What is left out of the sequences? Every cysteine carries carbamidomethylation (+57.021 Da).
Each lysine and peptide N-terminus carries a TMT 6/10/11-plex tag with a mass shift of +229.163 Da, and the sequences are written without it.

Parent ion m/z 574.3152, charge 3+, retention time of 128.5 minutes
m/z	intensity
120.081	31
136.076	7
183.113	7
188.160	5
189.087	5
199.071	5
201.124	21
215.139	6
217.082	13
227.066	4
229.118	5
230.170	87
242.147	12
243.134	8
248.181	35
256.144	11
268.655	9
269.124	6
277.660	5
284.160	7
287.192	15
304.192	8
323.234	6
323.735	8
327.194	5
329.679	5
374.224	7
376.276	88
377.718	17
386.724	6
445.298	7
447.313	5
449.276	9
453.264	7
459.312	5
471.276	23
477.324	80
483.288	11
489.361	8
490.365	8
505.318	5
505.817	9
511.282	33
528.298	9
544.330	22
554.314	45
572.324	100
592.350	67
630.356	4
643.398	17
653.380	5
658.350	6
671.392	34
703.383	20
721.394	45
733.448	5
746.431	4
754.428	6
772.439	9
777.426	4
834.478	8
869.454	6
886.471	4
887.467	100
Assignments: 183.113 = internal-TV-H2O, 189.087 = internal-ST, 199.071 = internal-TD-H2O, 201.124 = internal-TV, 215.139 = internal-LE-CO, 217.082 = internal-TD, 229.118 = internal-DL, 230.170 = whole tag, 243.134 = internal-LE, 287.192 = b1, 376.276 = y1, 453.264 = b3-H2O, 459.312 = y2-H2O, 471.276 = b3, 477.324 = y2, 544.330 = a4, 554.314 = b4-H2O, 572.324 = b4, 592.350 = y3, 643.398 = a5, 653.380 = b5-H2O, 671.392 = b5, 703.383 = y4-H2O, 721.394 = y4, 754.428 = b6-H2O, 772.439 = b6, 834.478 = y5, 869.454 = b7-H2O, 887.467 = b7
Matches:
- GPSTVTDLEDTK	99%
Chemical formula: C68[13C]8H127N15[15N]2O27 | Share of listed intensity explained: 72% | Bonds covered: 10 of 11 | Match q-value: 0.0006 | Protein match: AP-2 complex subunit alpha-2 (AP2A2, O94973) | Protein positions: 620-631

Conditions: Material from Homo sapiens was analysed. Sample conditions: material: lung tissue; clinical group: never-smoker lung adenocarcinoma without EGFR or ALK alteration; extract: tryptic peptides, high-pH reversed-phase fraction, global proteome; fraction: 23. Protein digestion was performed with trypsin. Which instrument and fragmentation? Q Exactive and HCD.